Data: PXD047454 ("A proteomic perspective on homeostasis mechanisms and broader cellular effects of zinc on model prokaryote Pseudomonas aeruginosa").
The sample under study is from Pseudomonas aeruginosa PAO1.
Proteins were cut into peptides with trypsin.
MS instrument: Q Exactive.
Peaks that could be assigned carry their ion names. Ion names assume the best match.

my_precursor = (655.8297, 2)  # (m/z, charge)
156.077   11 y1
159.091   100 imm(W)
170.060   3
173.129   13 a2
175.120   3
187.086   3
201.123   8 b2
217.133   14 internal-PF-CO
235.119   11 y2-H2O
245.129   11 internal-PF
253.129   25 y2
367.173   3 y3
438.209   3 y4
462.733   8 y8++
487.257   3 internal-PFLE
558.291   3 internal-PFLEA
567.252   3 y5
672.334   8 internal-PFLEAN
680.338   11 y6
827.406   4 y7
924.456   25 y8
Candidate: SLWPFLEANPH
Match confidence: 99%
Other candidates: none
Modified residues: none; Chemical formula: C63H87N15O16; Mass error: -0.5 ppm; Share of listed intensity explained: 97%; Backbone bonds with an ion: 9 of 10